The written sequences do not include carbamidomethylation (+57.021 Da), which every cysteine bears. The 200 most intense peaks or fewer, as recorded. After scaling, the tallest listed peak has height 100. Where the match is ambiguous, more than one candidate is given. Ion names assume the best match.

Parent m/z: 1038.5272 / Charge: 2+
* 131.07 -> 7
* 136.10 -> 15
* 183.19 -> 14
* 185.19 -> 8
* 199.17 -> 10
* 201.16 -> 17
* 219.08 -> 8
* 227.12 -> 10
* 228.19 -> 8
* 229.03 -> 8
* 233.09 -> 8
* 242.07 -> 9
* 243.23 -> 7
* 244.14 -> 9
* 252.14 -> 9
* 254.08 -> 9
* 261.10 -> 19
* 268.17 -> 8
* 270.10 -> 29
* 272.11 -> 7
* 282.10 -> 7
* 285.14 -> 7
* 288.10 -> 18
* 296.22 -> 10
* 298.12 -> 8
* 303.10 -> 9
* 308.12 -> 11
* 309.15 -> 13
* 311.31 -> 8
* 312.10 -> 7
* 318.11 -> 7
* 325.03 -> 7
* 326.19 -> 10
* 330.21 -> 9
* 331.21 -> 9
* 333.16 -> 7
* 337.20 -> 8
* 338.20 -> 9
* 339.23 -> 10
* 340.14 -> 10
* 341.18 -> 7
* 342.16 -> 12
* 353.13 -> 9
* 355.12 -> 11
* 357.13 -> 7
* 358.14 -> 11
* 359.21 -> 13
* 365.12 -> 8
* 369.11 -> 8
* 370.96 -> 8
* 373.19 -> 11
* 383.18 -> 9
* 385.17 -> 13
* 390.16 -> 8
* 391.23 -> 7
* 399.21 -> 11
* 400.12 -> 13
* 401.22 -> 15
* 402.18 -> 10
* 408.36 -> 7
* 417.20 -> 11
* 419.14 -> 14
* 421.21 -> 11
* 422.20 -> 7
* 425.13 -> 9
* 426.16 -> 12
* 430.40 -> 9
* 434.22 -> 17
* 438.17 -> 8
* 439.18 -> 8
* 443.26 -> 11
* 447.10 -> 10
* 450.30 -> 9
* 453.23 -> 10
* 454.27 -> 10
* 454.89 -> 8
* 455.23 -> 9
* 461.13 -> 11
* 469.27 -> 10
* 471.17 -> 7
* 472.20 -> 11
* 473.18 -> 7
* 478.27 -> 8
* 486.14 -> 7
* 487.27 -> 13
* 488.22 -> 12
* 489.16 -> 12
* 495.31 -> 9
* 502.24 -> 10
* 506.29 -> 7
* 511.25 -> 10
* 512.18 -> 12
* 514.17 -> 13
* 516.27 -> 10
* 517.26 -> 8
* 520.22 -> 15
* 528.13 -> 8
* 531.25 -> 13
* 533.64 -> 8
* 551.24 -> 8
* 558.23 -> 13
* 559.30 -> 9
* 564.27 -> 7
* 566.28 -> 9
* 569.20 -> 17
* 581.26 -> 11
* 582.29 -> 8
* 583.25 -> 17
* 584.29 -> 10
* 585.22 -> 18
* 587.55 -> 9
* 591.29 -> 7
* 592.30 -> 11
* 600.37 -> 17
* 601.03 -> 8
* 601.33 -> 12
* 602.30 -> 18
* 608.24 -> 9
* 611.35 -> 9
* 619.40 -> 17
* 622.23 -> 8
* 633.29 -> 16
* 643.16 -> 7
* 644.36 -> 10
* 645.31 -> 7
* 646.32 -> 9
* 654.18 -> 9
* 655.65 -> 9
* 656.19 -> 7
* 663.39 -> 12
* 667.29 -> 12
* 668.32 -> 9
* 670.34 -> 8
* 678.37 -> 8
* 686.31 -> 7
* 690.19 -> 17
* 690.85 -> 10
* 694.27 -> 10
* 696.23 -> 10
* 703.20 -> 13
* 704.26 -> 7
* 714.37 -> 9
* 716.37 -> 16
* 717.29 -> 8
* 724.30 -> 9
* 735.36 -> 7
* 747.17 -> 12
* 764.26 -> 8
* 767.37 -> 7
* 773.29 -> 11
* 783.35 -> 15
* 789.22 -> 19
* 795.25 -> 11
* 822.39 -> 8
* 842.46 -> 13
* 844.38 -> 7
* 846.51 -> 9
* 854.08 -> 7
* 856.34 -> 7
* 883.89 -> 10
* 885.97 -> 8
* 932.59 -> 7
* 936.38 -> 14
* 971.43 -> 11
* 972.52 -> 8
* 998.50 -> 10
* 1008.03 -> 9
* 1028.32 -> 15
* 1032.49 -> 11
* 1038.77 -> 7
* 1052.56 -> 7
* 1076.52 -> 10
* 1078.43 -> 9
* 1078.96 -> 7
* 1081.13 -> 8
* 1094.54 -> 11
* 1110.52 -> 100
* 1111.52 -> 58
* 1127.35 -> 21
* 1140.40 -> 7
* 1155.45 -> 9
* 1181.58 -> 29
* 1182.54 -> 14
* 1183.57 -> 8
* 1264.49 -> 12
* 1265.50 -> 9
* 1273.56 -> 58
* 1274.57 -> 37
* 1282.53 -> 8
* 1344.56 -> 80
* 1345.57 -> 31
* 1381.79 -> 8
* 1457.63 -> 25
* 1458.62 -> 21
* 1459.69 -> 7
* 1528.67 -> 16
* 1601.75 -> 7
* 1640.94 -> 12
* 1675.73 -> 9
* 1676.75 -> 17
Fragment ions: 434.22: y4; 783.35: y6 +YW; 1110.52: y9 +PTE; 1273.56: y10 +Y; 1344.56: y11 +A; 1457.63: y12 +I; 1528.67: y13 +A; 1675.73: y14 +F; 201.16: b2 +LS; 288.10: b3 +S; 401.22: b4 +I; 619.40: b6 +FA; 330.21: y3-NH3; 417.20: y4-NH3; 183.19: b2-H2O; 270.10: b3-H2O; 383.18: b4-H2O; 714.37: b7-H2O; 373.19: a4; 591.29: a6; 602.30: y5-H2O or b6-NH3; 136.10: imm Y; 1111.52: y9+i; 1274.57: y10+i; 1345.57: y11+i; 1458.62: y12+i
Top candidate: LSSIFAIAYPTEYWSTAR
Reliability: almost certain, 99%
Chemical formula: C98H142N22O28; Calculated mass: 2075.0364 Da; Share of listed intensity explained: 28%; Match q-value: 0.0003; Protein match: Uncharacterized protein (Tery_4450, Q10WD7); Position in protein: 74-91; Protein's organism: Trichodesmium erythraeum; Measured neutral mass: 2075.040 Da; Order not shown by the fragments: L1-S2, P10-E12, Y13-W14, S15-R18

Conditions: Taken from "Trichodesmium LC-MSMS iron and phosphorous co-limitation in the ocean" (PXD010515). The biological material was derived from Trichodesmium erythraeum IMS101. Sample details: strain: IMS101. Protein cleavage by trypsin. Source instrument: Orbitrap Fusion. Fragment masses are of low resolution, good to about 0.5 m/z.